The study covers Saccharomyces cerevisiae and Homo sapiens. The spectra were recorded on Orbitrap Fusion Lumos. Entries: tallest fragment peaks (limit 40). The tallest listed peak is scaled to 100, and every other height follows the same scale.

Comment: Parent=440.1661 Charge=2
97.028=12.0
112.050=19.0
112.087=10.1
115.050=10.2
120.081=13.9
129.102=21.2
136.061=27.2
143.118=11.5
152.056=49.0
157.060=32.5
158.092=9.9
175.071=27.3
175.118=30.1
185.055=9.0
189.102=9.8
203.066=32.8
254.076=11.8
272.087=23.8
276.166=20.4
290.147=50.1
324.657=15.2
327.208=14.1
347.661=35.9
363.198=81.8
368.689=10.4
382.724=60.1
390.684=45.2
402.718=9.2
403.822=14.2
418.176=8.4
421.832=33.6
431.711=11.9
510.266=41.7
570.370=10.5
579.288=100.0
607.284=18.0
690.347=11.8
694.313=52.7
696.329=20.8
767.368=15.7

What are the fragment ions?
y1 (175.118) | y2 (276.166) | y3 (363.198) | y4 (510.266) | b2 (203.066) | y1-NH3 (158.092) | y5-H3PO4 (579.288) | y5-H3PO4(2+) (290.147) | y6-H3PO4 (694.313) | y6-H3PO4(2+) (347.661) | b2-H2O (185.055) | b3-H3PO4 (272.087) | a2 (175.071) | immonium R-NH3 (112.087) | immonium F (120.081)

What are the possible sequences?
SDS(+79.97)FSTR (near certain, 99%)

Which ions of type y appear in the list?
y1, y2, y3 and y4.

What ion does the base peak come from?
The peak at m/z 579.288 belongs to y5-H3PO4, i.e. the last 5 residues (SFSTR), charge 1+ after loss of phosphoric acid.

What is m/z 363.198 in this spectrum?
The ion y3 accounts for m/z 363.198: the last 3 residues (STR), charge 1+.